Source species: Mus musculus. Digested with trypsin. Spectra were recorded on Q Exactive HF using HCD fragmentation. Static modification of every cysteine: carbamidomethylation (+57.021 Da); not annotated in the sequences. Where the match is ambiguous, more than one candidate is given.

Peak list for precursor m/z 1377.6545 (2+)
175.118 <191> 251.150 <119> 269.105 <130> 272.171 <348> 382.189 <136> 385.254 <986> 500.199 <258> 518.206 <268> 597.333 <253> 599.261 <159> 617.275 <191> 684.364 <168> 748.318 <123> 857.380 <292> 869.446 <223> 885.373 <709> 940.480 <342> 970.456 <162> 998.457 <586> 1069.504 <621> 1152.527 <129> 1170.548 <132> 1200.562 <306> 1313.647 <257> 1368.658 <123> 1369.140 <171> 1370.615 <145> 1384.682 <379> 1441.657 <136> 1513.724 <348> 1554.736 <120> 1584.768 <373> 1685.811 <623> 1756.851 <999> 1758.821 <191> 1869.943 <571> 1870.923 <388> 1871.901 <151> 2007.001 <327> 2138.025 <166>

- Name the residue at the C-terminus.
  Arginine, R.

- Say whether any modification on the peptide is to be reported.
  Modifications to report: none.

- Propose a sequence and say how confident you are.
  VSDDTVMHLATAEALMEAGQSPDLPR (0.99)

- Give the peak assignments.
  1756.851 is y17; 385.254 is y3; 885.373 is b8; 1069.504 is b10; 998.457 is b9; 1869.943 is y18; 1384.682 is y13; 1584.768 is y15; 272.171 is y2; 1513.724 is y14; 940.480 is y9; 2007.001 is y19; 1200.562 is y11; 857.380 is a8; 518.206 is b5; 500.199 is b5-H2O; 1313.647 is y12; 597.333 is y5; 869.446 is y8; 617.275 is b6; 175.118 is y1; 1369.140 is prec-NH3++; 684.364 is y6; 2138.025 is y20; 970.456 is a9; 599.261 is b6-H2O; 1370.615 is b13; 382.189 is internal MHL; 1441.657 is b14; 1170.548 is b11; 269.105 is internal MH; 1152.527 is b11-H2O; 748.318 is b7; 1368.658 is prec-H2O++; 1554.736 is b15; 251.150 is internal HL

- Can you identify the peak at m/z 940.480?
  The ion y9 accounts for m/z 940.480: the last 9 residues (AGQSPDLPR), charge 1+.

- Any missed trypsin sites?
  The peptide contains none.

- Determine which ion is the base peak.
  The identity of the m/z 1756.851 peak is y17: the last 17 residues (ATAEALMEAGQSPDLPR), charge 1+.